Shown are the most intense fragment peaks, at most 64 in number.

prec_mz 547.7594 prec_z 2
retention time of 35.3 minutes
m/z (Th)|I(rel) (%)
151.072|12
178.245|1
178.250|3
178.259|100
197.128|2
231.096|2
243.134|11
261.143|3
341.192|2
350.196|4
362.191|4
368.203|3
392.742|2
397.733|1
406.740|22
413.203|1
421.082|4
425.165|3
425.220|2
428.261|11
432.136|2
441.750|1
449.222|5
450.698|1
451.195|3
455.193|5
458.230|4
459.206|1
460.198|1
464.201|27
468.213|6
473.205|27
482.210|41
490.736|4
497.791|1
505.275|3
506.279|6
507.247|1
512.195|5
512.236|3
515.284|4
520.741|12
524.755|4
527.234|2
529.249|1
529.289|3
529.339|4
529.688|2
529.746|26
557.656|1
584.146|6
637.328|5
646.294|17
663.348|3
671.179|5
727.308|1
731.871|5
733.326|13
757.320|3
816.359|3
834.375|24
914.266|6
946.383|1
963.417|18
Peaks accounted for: y2-H2O+ = 243.134; y2+ = 261.143; b3-H2O+ = 350.196; y3+ = 362.191; b3+ = 368.203; y4+ = 449.222; b8-H2O++ = 473.205; b8++ = 482.210; y8++ = 490.736; b5+ = 646.294; y6+ = 727.308; b6+ = 733.326; b7-H2O+ = 816.359; b7+ = 834.375; b8-NH3+ = 946.383; b8+ = 963.417
Suggested sequence: NPRDYSTEL
P(correct): 99%
Could also be: nothing close
Chemical formula: C46H71N13O18
Monoisotopic mass: 1093.5040 Da
Precursor error: +0.2 ppm
Share of listed intensity explained: 35%
Backbone bonds with an ion: 6 of 8
Source protein: Neuroligin-3 (NLGN3, Q9NZ94)
Position in protein: 700-708
Precursor neutral mass: 1093.504 Da
Order taken from the database: P2-R3, D4-Y5

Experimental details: Source organism: Homo sapiens. Experimental condition: material: brain tumor tissue; clinical group: medulloblastoma; extract: HLA class I immunoprecipitation (W6/32). No protease step here; the peptides were measured undigested. Instrument and fragmentation method: Orbitrap Fusion Lumos, CID.